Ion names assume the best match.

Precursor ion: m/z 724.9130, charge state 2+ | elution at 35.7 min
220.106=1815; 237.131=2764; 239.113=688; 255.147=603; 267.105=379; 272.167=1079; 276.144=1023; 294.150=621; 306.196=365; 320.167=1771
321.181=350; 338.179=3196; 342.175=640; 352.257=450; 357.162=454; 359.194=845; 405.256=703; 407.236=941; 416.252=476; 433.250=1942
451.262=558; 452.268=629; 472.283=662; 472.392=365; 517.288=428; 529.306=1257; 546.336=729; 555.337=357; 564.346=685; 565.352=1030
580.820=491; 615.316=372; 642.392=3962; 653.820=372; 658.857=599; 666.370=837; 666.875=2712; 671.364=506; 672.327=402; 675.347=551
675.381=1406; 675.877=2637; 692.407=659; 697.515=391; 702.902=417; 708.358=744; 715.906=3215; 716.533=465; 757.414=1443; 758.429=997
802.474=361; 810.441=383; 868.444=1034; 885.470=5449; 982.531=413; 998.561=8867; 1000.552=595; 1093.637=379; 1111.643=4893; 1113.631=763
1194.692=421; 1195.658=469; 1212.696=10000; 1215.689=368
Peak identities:
  272.167 y2+
  472.283 y4+
  529.306 y5+
  642.392 y6+
  757.414 y7+
  885.470 y8+
  998.561 y9+
  1111.643 y10+
  1212.696 y11+
  675.381 y12++
  237.131 b2+
  338.179 b3+
  451.262 b4+
  564.346 b5+
  692.407 b6+
  255.147 y2-NH3+
  342.175 y3-NH3+
  868.444 y8-NH3+
  1093.637 y10-H2O+
  1194.692 y11-H2O+
  1195.658 y11-NH3+
  666.370 y12-H2O++
  666.875 y12-NH3++
  320.167 b3-H2O+
  433.250 b4-H2O+
  546.336 b5-H2O+
  580.820 b11-NH3++
  715.906 prec-H2O++
  239.113 internal HT
ID: VHTILQDLGLSPR
Conf.: very strong
Molecular formula: C64H109N19O19
Theoretical neutral mass: 1447.8147 Da
Mass error: -2.3 ppm
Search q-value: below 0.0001
Measured neutral mass: 1447.811 Da

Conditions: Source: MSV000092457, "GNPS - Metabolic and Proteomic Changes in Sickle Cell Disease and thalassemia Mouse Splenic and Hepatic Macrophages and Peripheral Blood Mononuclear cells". The sample material stems from Mus musculus. The digestion used trypsin. Recorded on timsTOF Pro 2.